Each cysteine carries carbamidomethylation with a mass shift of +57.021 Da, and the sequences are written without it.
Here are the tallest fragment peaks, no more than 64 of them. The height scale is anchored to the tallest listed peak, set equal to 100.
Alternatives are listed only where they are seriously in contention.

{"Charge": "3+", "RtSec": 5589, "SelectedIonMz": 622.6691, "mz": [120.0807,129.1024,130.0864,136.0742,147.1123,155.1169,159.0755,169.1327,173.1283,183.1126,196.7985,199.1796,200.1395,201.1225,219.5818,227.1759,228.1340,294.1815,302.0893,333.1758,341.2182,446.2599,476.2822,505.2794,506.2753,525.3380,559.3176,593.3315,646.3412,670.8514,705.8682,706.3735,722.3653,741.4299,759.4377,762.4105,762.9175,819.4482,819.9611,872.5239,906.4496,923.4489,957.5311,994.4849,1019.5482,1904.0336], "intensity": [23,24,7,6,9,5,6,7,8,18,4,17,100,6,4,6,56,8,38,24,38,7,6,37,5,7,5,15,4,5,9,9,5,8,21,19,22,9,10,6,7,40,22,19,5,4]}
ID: SFKIPVSLASNEFIGEK (confident, 99%)
PTMs: none
Molecular formula: C86H136N20O26
Calculated mass: 1864.9935 Da
Precursor error: -4.3 ppm
Matched intensity: 30%
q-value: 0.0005
Order not fixed by the main ion series: S1-I4, P5-S7, S10-N11, G15-E16
Fragment assignments: F immonium (120.0807), y1-H2O (129.1024), y1-NH3 (130.0864), y1 (147.1123), y3 (333.1758), y4 (446.2599), b4 (476.2822), y5 (593.3315), y6 (722.3653), b7-H2O (741.4299), b7 (759.4377), b8 (872.5239), y8 (923.4489), y9 (994.4849)

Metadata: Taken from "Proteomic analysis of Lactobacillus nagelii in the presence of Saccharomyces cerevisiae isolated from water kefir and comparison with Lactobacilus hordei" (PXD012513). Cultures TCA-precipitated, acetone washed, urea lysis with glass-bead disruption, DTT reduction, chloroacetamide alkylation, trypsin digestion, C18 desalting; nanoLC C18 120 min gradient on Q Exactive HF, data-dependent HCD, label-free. Experimental condition: organism: Liquorilactobacillus hordei; strain: TMW 1.1822; material: whole culture cells; treatment: none (single culture); time: 10 hour; medium: water kefir medium. Proteins were subjected to digestion with trypsin. Tandem mass spectra were obtained on Q Exactive HF by means of HCD fragmentation.